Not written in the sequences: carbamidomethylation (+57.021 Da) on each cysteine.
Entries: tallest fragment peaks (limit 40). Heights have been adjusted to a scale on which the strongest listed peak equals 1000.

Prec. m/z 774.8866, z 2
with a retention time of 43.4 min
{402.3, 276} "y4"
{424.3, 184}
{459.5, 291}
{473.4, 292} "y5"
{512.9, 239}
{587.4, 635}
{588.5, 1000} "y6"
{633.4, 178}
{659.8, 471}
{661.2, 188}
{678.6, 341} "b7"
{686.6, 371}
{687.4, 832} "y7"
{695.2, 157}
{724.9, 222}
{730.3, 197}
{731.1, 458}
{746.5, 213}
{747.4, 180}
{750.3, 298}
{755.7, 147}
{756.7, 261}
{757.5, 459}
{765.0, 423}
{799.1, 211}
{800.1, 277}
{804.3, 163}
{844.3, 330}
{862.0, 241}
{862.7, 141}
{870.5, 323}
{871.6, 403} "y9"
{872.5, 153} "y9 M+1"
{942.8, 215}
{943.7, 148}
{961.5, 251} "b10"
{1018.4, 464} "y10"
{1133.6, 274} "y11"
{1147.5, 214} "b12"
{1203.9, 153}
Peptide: ASEGADFALVN(deam)AGGIR (confidence 0.98)
Formula: C66H105N19O24
Precursor mass error: +0.4 ppm
Order not fixed by the main ion series: A1-A5, A8-L9, G13-R16

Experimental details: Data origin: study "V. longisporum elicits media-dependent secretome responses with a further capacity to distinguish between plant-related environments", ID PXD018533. Derived from Verticillium longisporum. Sample details: strain: Vl43; material: culture supernatant (exoproteome); medium: simulated xylem medium; time: 4 days in test medium after 4 days pre-culture. Proteolysis was carried out with trypsin. Spectra from LTQ Orbitrap Velos, fragmentation method CID. Fragment tolerance: 0.5 m/z.